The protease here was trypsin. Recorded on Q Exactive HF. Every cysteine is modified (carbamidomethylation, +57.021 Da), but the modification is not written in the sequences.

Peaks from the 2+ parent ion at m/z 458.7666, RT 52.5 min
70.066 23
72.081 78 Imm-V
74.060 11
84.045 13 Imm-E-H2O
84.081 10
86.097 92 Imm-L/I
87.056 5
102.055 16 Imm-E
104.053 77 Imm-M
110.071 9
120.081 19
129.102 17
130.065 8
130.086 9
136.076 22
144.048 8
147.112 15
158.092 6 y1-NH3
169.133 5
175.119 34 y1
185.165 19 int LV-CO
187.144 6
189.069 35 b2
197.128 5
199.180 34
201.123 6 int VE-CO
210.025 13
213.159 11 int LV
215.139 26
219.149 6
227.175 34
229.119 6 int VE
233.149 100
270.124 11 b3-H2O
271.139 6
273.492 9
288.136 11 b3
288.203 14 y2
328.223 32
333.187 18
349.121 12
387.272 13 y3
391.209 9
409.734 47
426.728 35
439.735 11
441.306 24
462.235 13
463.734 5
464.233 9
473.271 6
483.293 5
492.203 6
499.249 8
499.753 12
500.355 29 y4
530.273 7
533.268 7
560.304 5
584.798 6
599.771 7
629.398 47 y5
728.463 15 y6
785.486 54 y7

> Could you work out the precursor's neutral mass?
The m/z less the proton mass (1.00728), all multiplied by 2, is 915.519 Da.

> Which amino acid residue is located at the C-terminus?
Arginine (R)

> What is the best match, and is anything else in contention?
{"MGVELVLR": "near certain"}

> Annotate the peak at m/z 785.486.
Peak m/z 785.486 -> y7: the last 7 residues (GVELVLR), charge 1+.

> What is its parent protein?
Slr1600 protein (slr1600, P72985), residues 131 to 138.

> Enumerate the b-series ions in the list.
b2 and b3.